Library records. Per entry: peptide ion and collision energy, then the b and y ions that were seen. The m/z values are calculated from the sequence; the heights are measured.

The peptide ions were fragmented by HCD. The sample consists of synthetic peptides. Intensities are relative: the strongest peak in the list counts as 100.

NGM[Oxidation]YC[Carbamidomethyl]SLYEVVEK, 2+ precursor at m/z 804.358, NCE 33
147.113	100	y1
172.072	54	b2
276.155	29	y2
966.514	32	y8

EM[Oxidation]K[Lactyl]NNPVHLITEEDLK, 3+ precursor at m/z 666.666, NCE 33
147.113	86	y1
239.104	6	b3 2+
260.197	100	y2
277.085	19	b2
375.224	19	y3
504.266	15	y4
549.295	70	y9 2+
598.830	8	y10 2+
633.309	14	y5
647.356	45	y11 2+
704.378	14	y12 2+
705.287	12	b5
734.357	73	y6
761.399	27	y13 2+
847.441	77	y7
861.457	58	y14 2+
960.525	69	y8
1097.584	78	y9
1196.652	16	y10
1293.705	20	y11

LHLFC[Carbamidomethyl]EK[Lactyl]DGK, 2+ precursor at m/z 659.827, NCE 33
147.113	6	y1
204.134	17	y2
251.150	100	b2
319.161	8	y3
364.234	30	b3
511.303	2	b4
519.277	14	y4
648.320	7	y5
1000.492	1	b7
1172.541	3	b9

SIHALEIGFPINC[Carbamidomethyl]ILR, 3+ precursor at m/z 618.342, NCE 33
175.119	26	y1
201.123	73	b2
288.203	10	y2
338.182	18	b3
338.184	18	y5 2+
409.219	28	b4
443.252	28	y7 2+
522.303	16	b5
561.318	7	y4
651.346	28	b6
675.361	72	y5
764.430	7	b7
788.445	32	y6
821.452	34	b8
885.497	100	y7
968.520	19	b9
1089.587	4	y9

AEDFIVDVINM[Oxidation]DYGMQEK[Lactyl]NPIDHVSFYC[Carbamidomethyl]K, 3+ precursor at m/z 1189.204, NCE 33
147.113	42	y1
201.087	40	b2
316.114	100	b3
463.182	37	b4
576.266	24	b5
1541.683	18	b13

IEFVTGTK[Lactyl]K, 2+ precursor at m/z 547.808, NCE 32
147.113	34	y1
243.134	97	b2
347.229	25	y2
390.202	26	b3
448.277	12	y3
489.271	1	b4
505.298	43	y4
590.318	1	b5
606.346	73	y5
705.414	42	y6
852.483	100	y7
981.525	11	y8

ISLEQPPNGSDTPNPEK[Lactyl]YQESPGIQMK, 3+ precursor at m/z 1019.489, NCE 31
136.075	34	Imm-Y
147.113	44	y1
201.123	18	b2
278.153	13	y2
314.207	22	b3
337.189	8	y6 2+
406.212	30	y3
443.250	47	b4
509.255	3	y9 2+
571.309	69	b5
576.317	22	y5
668.361	13	b6
673.370	100	y6
760.402	87	y7
803.893	38	y13 2+
879.457	24	b8
889.445	16	y8
909.441	16	y15 2+
959.964	11	y16 2+
1017.503	52	y9
1089.505	19	y19 2+
1138.537	4	b11
1180.567	56	y10
1239.585	14	b12
1243.579	84	y22 2+
1307.608	14	y23 2+
1380.683	15	y11
1450.681	23	b14
1509.725	4	y12
1606.778	16	y13
1676.776	12	b16
1720.821	5	y14
1817.874	4	y15

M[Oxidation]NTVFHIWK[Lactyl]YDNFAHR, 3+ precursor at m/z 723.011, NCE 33
175.119	42	y1
262.086	11	b2
312.178	7	y2
363.133	8	b3
383.215	14	y3
530.283	7	y4
644.326	20	y5
711.352	8	y10 2+
759.353	21	y6
779.881	11	y11 2+
819.375	100	b12 2+
922.417	28	y7
1122.533	24	y8
1308.612	16	y9
1421.696	9	y10

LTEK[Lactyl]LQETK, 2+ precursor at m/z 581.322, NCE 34
147.113	60	y1
215.139	37	b2
248.160	33	y2
377.203	20	y3
393.224	11	b6 2+
505.262	33	y4
618.346	66	y5
818.462	55	y6
947.504	100	y7
1048.552	68	y8

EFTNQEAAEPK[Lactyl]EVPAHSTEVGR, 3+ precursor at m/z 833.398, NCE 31
166.108	1	y3 2+
175.119	4	y1
232.140	6	y2
277.118	13	b2
331.209	8	y3
378.166	6	b3
393.199	6	y7 2+
428.717	2	y8 2+
460.251	2	y4
477.244	20	y9 2+
492.209	5	b4
526.778	8	y10 2+
561.299	5	y5
591.299	2	y11 2+
620.267	4	b5
648.331	15	y6
691.357	5	y12 2+
739.884	100	y13 2+
749.310	1	b6
785.390	7	y7
804.405	8	y14 2+
820.347	1	b7
839.923	13	y15 2+
856.427	4	y8
875.442	19	y16 2+
891.384	1	b8
939.963	11	y17 2+
953.480	88	y9
1003.993	3	y18 2+
1020.427	2	b9
1052.548	16	y10
1061.014	4	y19 2+
1084.493	1	b19 2+
1111.538	3	y20 2+
1181.591	13	y11
1185.072	1	y21 2+
1317.596	1	b11
1381.707	3	y12
1478.760	20	y13
1545.707	1	b13
1607.802	1	y14
1678.839	1	y15
1749.877	1	y16

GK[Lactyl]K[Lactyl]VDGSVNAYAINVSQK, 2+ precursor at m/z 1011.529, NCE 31
147.113	24	y1
258.145	29	b2
275.171	23	y2
362.203	36	y3
458.261	100	b3
461.272	21	y4
557.329	15	b4
575.315	54	y5
647.344	3	y12 2+
667.833	3	b12 2+
672.356	15	b5
688.399	22	y6
759.436	22	y7
816.410	8	b7
882.960	5	y16 2+
922.499	24	y8
993.536	37	y9
1100.558	1	b10
1107.579	28	y10
1206.648	3	y11
1293.680	3	y12
1350.701	24	y13
1465.728	20	y14
1564.797	17	y15

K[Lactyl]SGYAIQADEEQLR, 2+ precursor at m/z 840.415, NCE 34
175.119	22	y1
288.155	30	b2
288.203	7	y2
345.177	46	b3
416.262	16	y3
508.240	13	b4
545.304	14	y4
551.280	9	y9 2+
579.277	14	b5
674.347	46	y5
692.361	4	b6
789.374	26	y6
820.420	2	b7
860.411	67	y7
988.469	100	y8
1101.553	83	y9
1172.591	87	y10
1335.654	19	y11
1392.675	47	y12
1479.707	33	y13